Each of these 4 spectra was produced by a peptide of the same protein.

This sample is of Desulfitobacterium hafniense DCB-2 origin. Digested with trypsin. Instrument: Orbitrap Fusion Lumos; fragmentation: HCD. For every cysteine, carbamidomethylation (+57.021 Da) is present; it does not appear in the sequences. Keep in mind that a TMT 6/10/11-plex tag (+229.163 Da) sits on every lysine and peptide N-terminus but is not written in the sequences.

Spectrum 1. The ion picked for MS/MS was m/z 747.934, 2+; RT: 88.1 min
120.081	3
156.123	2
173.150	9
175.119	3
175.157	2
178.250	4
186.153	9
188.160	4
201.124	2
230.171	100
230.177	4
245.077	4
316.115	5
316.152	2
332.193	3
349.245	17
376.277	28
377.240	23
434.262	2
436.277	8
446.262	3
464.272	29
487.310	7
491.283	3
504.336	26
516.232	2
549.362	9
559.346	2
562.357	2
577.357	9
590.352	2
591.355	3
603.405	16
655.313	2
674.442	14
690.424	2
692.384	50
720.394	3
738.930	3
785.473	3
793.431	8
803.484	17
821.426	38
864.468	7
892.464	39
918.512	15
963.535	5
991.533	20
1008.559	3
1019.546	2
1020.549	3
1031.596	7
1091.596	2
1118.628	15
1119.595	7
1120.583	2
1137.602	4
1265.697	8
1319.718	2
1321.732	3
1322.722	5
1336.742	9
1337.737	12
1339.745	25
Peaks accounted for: 120.08 is F immonium; 201.12 is internal-SI; 230.17 is cleaved tag; 245.08 is internal-DE; 316.12 is internal-DEA; 316.15 is internal-SID; 349.25 is a1; 376.28 is y1; 377.24 is b1; 436.28 is a2; 446.26 is b2-18; 464.27 is b2; 487.31 is y2-17; 504.34 is y2; 549.36 is a3; 559.35 is b3-18; 577.36 is b3; 603.41 is y3; 674.44 is y4; 692.38 is b4; 738.93 is precursor-18^2+; 785.47 is y5-18; 793.43 is a5; 803.48 is y5; 821.43 is b5; 864.47 is a6; 892.46 is b6; 918.51 is y6; 963.54 is a7; 991.53 is b7; 1031.60 is y7; 1091.60 is a8; 1118.63 is y8; 1119.60 is b8
ID: FSIDEAVQK
ID confidence: very high, 99%
Also possible: -

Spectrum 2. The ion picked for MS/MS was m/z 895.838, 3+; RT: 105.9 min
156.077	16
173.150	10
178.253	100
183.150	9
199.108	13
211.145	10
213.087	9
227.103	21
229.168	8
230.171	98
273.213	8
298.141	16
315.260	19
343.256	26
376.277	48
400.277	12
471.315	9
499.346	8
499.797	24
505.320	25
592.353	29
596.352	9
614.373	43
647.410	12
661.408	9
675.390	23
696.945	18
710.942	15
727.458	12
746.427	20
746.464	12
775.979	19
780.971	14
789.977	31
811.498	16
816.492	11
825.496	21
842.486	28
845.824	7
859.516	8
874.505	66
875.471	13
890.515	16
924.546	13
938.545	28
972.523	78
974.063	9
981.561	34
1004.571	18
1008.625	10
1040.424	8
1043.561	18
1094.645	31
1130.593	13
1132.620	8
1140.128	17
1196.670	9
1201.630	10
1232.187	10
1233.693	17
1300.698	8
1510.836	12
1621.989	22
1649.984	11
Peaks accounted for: 230.17 is cleaved tag; 298.14 is internal-APE; 315.26 is a1; 343.26 is b1; 376.28 is y1; 400.28 is b2; 499.35 is b3; 499.80 is b7^2+; 505.32 is y2; 592.35 is y3; 614.37 is b4; 661.41 is b10^2+; 675.39 is y4-64; 710.94 is b11^2+; 727.46 is b5; 746.43 is y5-64; 746.46 is b12^2+; 780.97 is b13-18^2+; 789.98 is b13^2+; 816.49 is b14-18^2+; 825.50 is b14^2+; 842.49 is b6; 874.51 is precursor-64^3+; 875.47 is y6-64; 938.55 is b16^2+; 972.52 is y7-64; 974.06 is b17^2+; 981.56 is b7-17; 1043.56 is y8-64; 1094.65 is b8-17; 1130.59 is y9-64; 1201.63 is y10-64; 1300.70 is y11-64; 1510.84 is y13-64; 1621.99 is a14; 1649.98 is b14
ID: LGVDLDRLPLVASAPEAM[+15.9949]SEK
ID confidence: very high, 99%
Also possible: -

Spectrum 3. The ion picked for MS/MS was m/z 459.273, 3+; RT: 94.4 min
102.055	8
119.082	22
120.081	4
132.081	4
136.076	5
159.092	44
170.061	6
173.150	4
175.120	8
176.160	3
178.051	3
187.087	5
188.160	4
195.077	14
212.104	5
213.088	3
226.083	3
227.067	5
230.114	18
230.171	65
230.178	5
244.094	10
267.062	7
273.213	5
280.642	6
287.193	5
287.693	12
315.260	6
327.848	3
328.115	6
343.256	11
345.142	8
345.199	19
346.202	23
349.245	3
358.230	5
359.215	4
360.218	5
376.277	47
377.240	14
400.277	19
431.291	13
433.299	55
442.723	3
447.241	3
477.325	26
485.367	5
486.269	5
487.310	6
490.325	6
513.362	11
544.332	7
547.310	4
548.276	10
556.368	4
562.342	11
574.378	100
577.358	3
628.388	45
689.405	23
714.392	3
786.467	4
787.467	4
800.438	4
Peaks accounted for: 102.06 is E immonium; 159.09 is W immonium; 230.17 is cleaved tag; 315.26 is a1; 343.26 is b1; 376.28 is y1; 400.28 is b2; 433.30 is y2; 485.37 is a3; 513.36 is b3; 544.33 is y3-18; 562.34 is y3; 628.39 is b4
ID: LGIDWEGK
ID confidence: very high, 99%
Also possible: -

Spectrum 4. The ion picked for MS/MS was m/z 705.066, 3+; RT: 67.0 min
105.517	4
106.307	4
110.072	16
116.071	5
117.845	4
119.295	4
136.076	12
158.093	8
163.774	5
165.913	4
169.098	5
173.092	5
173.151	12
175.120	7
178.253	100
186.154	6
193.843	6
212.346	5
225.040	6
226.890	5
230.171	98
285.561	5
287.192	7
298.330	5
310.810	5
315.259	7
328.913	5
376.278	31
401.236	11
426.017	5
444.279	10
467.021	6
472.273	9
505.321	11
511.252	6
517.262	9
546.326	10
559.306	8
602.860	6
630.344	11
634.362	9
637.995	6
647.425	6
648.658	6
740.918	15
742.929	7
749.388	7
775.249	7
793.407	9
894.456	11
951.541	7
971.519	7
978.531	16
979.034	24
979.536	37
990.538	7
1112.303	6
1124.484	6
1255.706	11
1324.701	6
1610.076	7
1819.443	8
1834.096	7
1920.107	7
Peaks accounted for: 136.08 is Y immonium; 230.17 is cleaved tag; 287.19 is b1; 376.28 is y1; 401.24 is b2; 444.28 is a3; 472.27 is b3; 505.32 is y2; 559.31 is b4; 630.34 is b5; 634.36 is y3; 749.39 is y4; 793.41 is b6; 894.46 is b7
ID: GNASAYTIKDEEK
ID confidence: very high, 99%
Also possible: -

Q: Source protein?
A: Carbon monoxide dehydrogenase (Dhaf_3792, B8FRP8).

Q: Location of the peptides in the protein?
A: FSIDEAVQK (5-13), GNASAYTIKDEEK (108-120), LGIDWEGK (128-135), LGVDLDRLPLVASAPEAMSEK (544-564).

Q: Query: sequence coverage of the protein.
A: 51 of 635 residues (8%).